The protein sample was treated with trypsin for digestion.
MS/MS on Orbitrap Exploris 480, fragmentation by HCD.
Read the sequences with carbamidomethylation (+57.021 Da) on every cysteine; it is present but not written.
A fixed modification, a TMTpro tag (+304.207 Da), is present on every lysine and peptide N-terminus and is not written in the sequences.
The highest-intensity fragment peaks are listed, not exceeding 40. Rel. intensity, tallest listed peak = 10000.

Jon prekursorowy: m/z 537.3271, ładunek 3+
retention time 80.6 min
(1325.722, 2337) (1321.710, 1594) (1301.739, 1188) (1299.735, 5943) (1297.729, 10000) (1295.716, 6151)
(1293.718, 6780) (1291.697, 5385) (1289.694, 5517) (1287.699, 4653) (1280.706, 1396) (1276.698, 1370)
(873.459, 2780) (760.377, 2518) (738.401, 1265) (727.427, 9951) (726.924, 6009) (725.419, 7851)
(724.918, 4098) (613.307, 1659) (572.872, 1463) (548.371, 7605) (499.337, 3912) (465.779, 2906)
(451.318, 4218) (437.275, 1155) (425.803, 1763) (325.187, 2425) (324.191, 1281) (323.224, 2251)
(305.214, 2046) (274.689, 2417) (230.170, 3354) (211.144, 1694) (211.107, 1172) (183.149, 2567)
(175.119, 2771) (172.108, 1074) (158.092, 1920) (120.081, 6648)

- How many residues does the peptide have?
  8 residues long.

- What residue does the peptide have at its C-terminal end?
  Arginine, i.e. R.

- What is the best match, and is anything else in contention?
  KLFFFSGR, probability 99%

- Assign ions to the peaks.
  120.081 (imm(F)), 499.337 (b3(2+)), 873.459 (y7), 175.119 (y1), 760.377 (y6), 305.214 (cleaved tag), 158.092 (y1-NH3), 425.803 (b2(2+)), 613.307 (y5), 572.872 (b4(2+))

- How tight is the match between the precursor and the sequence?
  m/z (calc) = 537.3285; error = -2.6 ppm.

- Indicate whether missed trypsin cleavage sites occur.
  Total missed: 1 (after K1).

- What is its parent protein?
  Matrix metalloproteinase-9 (MMP9, P14780), residues 578 to 585.

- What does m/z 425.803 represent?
  That peak, m/z 425.803, is b2(2+): the first 2 residues (KL), charge 2+.